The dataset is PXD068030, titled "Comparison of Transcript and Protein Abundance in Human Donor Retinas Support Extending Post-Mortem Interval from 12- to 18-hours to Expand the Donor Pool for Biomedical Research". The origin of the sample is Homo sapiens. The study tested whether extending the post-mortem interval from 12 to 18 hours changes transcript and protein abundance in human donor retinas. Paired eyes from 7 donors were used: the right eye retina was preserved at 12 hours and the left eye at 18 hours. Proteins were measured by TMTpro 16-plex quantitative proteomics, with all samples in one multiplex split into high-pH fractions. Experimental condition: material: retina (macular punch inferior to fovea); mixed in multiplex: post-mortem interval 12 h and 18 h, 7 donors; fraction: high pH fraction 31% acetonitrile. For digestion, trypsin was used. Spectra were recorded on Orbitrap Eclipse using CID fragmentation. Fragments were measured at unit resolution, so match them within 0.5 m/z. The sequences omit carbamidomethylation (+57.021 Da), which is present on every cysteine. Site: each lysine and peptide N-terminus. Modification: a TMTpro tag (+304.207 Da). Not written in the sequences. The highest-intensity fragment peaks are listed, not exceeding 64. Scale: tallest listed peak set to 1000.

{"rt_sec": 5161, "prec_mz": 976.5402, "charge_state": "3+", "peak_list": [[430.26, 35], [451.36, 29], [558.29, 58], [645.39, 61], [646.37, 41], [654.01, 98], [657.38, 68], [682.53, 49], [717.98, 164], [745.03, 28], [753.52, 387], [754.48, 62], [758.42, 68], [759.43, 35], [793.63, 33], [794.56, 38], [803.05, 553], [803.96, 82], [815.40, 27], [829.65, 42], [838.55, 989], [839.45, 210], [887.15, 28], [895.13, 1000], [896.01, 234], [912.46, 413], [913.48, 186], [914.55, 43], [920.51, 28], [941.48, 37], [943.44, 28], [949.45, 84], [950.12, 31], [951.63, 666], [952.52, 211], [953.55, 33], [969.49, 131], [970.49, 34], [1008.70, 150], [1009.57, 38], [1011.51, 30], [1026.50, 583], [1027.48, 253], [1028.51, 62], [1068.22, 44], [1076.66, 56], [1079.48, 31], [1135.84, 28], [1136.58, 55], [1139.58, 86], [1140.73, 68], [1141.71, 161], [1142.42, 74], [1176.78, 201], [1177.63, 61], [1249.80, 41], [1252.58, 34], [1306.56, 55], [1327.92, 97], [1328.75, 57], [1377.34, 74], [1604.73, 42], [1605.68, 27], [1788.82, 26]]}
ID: GM(+15.99)GSGQLQNLGAAVAILGGPGTVQGVVR - almost certain
Theoretical neutral mass: 2926.5983 Da | Precursor error: +0.2 ppm | Intensity explained: 77% | Cleavages seen: 17 of 27 | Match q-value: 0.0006 | Protein: Copper chaperone for superoxide dismutase (CCS, O14618) | Taxon: Homo sapiens | Observed mass: 2926.599 Da | Residues the ladder does not order: G1-Q8, N9-L10, G11-A12, G25-V26
Fragment ions:
895.13  b16++
838.55  b15++
951.63  b17++
1026.50  y11
803.05  b14++
912.46  y9
753.52  b13++
1027.48  y11 isotope
1176.78  b23-H2O++
913.48  y9 isotope
717.98  b12++
1008.70  b19++
969.49  y10
654.01  b10++ or y14-NH3++
1327.92  b26++
1139.58  y12
1377.34  b27++
1140.73  y12 isotope
657.38  y6
758.42  y7
558.29  y5
1076.66  b21-H2O++
1306.56  b10
1604.73  b14
1249.80  b24++
759.43  y7 isotope
430.26  y4
1252.58  y13
970.49  y10 isotope
1079.48  b8
1605.68  b14 isotope
815.40  y8
1788.82  b16